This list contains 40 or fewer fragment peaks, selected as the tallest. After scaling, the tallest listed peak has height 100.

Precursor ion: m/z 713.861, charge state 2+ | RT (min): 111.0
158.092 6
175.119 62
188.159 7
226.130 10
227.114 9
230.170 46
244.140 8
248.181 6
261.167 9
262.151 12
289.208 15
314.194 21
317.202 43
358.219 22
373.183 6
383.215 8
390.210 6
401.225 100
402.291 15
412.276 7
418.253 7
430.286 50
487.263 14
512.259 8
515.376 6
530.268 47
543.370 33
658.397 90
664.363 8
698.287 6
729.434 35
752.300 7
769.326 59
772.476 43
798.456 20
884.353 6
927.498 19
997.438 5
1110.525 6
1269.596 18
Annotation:
y3-NH3 401.23
b4 658.40
y1 175.12
y6 769.33
b2 430.29
y4-NH3 530.27
cleaved tag 230.17
b1 317.20
b5 729.43
b3 543.37
y2-NH3 314.19
a2 402.29
a1 289.21
int SR-H2O 226.13
int SR 244.14
y6-NH3 752.30
y3 418.25
b2-H2O 412.28
a3 515.38
y5 698.29
y1-NH3 158.09
y7 884.35
y9 1110.53
int ESR 373.18
y8 997.44
Proposed sequence: (tmt)-SLLDAC(triox)ESRR
Conf.: high
Other possibilities: none
Modifications: a TMT 6/10/11-plex tag on the N-terminus and trioxidation on C6
Molecular formula: C53[13C]4H100N17[15N]O22S
Calculated mass: 1425.7085 Da
Matched intensity: 77%
Bonds covered: 7 of 9
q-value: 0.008
From protein: Spectrin beta chain, non-erythrocytic 1 (SPTBN1, Q01082)
Organism: Homo sapiens

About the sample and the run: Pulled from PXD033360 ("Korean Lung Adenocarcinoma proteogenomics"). Organism: Homo sapiens. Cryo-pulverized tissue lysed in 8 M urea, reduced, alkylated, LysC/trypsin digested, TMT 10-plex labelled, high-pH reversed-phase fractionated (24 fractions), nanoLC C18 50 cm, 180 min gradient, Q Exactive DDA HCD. Experimental condition: material: lung tissue; clinical group: never-smoker lung adenocarcinoma without EGFR or ALK alteration; extract: tryptic peptides, high-pH reversed-phase fraction, global proteome; fraction: 10. Digestion of the proteins employed trypsin. Instrument = Q Exactive; fragmentation = HCD.